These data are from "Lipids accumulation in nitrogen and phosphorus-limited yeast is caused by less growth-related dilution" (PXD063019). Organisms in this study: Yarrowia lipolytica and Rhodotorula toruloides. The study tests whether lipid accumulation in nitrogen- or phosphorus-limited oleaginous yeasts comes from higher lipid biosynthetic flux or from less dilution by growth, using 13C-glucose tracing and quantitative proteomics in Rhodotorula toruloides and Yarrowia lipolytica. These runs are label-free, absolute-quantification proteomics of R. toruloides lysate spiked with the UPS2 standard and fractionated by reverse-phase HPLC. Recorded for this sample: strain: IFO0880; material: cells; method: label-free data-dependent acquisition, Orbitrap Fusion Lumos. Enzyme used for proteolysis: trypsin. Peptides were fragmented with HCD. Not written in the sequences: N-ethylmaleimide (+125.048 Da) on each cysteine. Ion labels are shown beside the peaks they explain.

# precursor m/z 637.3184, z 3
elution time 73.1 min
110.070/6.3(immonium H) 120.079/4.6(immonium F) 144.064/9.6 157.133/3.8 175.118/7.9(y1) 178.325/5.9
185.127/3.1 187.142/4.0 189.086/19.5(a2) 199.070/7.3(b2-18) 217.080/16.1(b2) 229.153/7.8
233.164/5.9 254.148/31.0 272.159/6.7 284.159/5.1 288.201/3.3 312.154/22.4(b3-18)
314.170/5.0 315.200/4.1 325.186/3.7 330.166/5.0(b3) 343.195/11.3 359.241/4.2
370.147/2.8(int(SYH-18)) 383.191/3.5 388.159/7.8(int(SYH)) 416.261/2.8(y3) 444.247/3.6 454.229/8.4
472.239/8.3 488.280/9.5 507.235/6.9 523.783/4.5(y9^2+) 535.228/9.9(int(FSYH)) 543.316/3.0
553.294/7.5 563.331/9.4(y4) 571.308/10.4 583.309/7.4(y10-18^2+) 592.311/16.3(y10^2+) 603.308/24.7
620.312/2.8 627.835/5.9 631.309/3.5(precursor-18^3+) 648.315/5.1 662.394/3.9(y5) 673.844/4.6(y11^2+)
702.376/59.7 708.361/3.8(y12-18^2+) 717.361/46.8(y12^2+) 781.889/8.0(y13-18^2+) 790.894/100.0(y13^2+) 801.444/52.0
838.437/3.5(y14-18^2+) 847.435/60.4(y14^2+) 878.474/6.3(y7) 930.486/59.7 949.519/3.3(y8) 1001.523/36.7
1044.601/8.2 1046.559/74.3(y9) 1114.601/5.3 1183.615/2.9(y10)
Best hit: DTLFSYHPASEVFLQR
Probability correct: 99%
PTMs: none
Molecular formula: C88H128N22O26
Matched intensity: 52%
Backbone bonds with an ion: 12 of 15
Neutral mass: 1908.933 Da
Stretches of unproven order: D1-T2, S10-E11, L14-Q15
Probably mixed in: GTLAEVVDEAIR [z=2] - b3 272.159, y2 288.201, b4 343.195, y3 359.241, b5 472.239, y4 488.280, b6 571.308, y5 603.308, y6 702.376, y7 801.444, y8 930.486, y9 1001.523, y10 1114.601